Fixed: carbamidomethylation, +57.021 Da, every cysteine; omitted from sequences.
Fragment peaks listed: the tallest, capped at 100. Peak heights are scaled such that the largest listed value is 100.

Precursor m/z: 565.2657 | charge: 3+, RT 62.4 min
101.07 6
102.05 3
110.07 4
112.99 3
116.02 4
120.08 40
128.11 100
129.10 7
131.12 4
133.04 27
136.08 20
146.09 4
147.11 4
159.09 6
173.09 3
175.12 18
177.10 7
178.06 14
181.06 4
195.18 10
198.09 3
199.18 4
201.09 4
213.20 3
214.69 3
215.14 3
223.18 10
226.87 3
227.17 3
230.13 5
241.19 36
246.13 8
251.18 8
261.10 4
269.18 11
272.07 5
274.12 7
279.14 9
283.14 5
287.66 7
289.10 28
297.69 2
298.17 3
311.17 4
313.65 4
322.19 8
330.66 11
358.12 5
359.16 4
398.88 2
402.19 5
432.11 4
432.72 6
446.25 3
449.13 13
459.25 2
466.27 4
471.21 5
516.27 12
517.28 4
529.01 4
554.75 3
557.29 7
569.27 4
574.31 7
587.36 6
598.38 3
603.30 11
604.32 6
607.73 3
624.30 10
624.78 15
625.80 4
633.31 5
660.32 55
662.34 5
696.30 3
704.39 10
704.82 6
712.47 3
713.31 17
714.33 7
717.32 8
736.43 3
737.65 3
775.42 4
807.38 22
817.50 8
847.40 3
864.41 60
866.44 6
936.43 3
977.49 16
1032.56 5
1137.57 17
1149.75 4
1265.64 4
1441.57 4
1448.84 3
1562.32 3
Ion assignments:
175.12 → y1 +R
322.19 → y2 +F
459.25 → y3 +H
230.13 → y3^2+
516.27 → y4 +G
603.30 → y5 +S
660.32 → y6 +G
330.66 → y6^2+
807.38 → y7 +F
864.41 → y8 +G
432.72 → y8^2+
977.49 → y9 +L
569.27 → y10^2+ +C
713.31 → y12^2+ +CQ
269.18 → b2 +[Acetyl]-LL
624.78 → y11-NH3^2+
251.18 → b2-H2O
128.11 → a1
241.19 → a2
847.40 → prec^2+
246.13 → LC-CO internal
261.10 → CQ-CO internal
274.12 → LC internal
289.10 → CQ internal
449.13 → CQC internal
101.07 → Imm-Q
110.07 → Imm-H
120.08 → Imm-F
133.04 → Imm-C(cam)
Candidate peptides:
1) [Acetyl]-LLCQCLGFGSGHFR, probability 99%
Molecular formula: C74H112N22O20S2 | Error: -6.6 ppm | Intensity explained: 60% | Bonds covered: 11 of 13 | Source protein: Fibronectin (FN1, P02751) | Taxon: Homo sapiens | Order not shown by the fragments: L1-L2, C3-Q4

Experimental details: Organism of origin: Homo sapiens. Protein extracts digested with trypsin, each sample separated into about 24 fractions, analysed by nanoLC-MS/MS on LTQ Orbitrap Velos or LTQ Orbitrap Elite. Proteins were cut into peptides with trypsin. Fragmentation: HCD.